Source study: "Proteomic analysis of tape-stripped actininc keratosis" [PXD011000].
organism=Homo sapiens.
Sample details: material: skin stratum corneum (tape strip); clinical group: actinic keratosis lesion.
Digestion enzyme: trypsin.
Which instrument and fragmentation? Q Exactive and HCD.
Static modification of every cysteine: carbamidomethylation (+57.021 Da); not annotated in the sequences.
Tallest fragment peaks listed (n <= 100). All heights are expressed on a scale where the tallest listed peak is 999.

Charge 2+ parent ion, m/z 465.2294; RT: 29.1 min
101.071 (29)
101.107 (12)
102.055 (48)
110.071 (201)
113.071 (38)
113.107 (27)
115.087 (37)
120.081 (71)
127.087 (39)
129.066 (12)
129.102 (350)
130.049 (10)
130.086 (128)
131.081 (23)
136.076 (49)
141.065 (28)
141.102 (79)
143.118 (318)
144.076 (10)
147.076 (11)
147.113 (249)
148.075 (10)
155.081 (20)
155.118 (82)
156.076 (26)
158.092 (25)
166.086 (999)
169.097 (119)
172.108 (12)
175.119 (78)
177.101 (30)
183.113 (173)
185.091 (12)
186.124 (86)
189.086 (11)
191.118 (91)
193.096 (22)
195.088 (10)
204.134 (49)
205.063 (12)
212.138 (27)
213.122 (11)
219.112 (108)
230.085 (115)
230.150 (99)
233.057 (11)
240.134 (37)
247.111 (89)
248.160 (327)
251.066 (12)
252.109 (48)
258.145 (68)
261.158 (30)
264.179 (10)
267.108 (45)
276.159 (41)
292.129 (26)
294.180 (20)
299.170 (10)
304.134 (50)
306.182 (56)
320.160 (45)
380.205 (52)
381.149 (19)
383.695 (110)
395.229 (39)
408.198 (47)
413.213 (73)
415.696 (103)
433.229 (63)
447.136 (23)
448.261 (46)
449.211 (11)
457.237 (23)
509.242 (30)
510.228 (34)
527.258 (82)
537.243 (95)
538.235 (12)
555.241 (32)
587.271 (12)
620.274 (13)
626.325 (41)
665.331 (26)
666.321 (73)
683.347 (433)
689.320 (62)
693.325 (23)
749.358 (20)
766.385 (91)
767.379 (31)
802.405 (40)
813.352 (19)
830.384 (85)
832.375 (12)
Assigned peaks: 101.107 imm(K); 102.055 imm(E); 110.071 imm(H); 129.102 y1-H2O; 130.086 y1-NH3; 147.113 y1; 183.113 b2-CH4SO; 219.112 a2; 240.134 b3-CH4SO; 247.111 b2; 258.145 y2-H2O; 276.159 y2; 304.134 b3; 383.695 y7-CH4SO++; 408.198 internal GVNH; 413.213 y3; 415.696 y7++; 433.229 precursor-CH4SO++; 509.242 y4-H2O; 510.228 y4-NH3; 527.258 y4; 626.325 y5; 665.331 y6-H2O; 666.321 y6-NH3; 683.347 y6; 766.385 y7-CH4SO; 813.352 y7-NH3; 830.384 y7
Candidates, best first:
  VM(+15.99)GVNHEK | 0.99
Mods: oxidation on M2 | Precursor mass error: +0.6 ppm | Matched intensity: 42% | Taxon: Homo sapiens | Residues whose order the peaks leave open: none